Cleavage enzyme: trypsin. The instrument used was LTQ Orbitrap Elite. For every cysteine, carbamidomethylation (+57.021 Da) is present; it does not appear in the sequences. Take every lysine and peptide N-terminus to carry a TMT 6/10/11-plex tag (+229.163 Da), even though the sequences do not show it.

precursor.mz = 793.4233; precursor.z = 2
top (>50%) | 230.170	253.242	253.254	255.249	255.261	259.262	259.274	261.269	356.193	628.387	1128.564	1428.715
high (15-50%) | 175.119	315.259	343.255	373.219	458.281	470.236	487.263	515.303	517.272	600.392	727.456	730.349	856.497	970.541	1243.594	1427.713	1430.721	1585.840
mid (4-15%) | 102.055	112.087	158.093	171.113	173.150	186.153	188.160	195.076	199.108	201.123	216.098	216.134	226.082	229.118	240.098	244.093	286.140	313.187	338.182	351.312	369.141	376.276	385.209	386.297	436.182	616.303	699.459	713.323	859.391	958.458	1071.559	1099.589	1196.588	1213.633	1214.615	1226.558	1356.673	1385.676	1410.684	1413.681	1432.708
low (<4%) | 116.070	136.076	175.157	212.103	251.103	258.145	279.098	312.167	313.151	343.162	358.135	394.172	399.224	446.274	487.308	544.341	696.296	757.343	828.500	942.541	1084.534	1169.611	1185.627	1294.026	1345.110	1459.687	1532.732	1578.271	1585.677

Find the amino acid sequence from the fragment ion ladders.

Precursor m/z = 793.4233, charge = 2+, neutral mass = 1584.832 Da.

y series (read from the C-terminus; start 19.018, water plus a proton):
y1 175.119: +156.101 = R
y3 373.219: +198.100 = perhaps P + T (order unknown)
y4 487.263: +114.044 = N
y5 616.303: +129.040 = E
y6 730.349: +114.046 = N
y7 859.391: +129.042 = E
y8 958.458: +99.067 = V
y10 1128.564: +170.106 = perhaps A + V, or G + L/I (order unknown)
y11 1243.594: +115.030 = tentatively D
End of the y ladder to MH+: 342.25 = L/I with the terminal +229.16

From a start of one proton (1.007), the b ions read from the N-terminal end:
b1 343.255: +342.248 = L/I with the terminal +229.16
b2 458.281: +115.026 = tentatively D
b3 515.303: +57.022 = G
b4 628.387: +113.084 = L/I
b5 727.456: +99.069 = V
b6 856.497: +129.041 = E
b7 970.541: +114.044 = N
b8 1099.589: +129.048 = E
b9 1213.633: +114.044 = N
Last b -> MH+ - H2O (whole peptide): 354.20 = a gap, not read here

Sequence with mass gaps: L<gap 115.026>GLVENEN<gap 198.100>R. L is written for L/I.

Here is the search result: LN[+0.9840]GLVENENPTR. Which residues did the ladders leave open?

115.026 Da is N[+0.9840], whose residues add up to 115.027.
198.100 Da is PT, whose residues add up to 198.100.
Peptide mass: 1584.831 Da (calculated).

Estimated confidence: very strong
Fragment ions: 102.055 (E immonium), 112.087 (R-NH3 immonium), 158.093 (y1-NH3), 175.119 (y1), 230.170 (intact tag), 286.140 (int N[+0.9840]GL), 313.151 (int NPT), 315.259 (a1), 343.162 (int VEN), 343.255 (b1), 356.193 (y3-NH3), 358.135 (int NEN), 373.219 (y3), 385.209 (int N[+0.9840]GLV), 399.224 (int GLVE), 458.281 (b2), 470.236 (y4-NH3), 487.263 (y4), 487.308 (a3), 515.303 (b3), 600.392 (a4), 616.303 (y5), 628.387 (b4), 699.459 (a5), 713.323 (y6-NH3), 727.456 (b5), 730.349 (y6), 828.500 (a6), 856.497 (b6), 859.391 (y7), 942.541 (a7), 958.458 (y8), 970.541 (b7), 1099.589 (b8), 1128.564 (y10), 1185.627 (a9), 1213.633 (b9), 1226.558 (y11-NH3), 1243.594 (y11), 1585.840 (prec)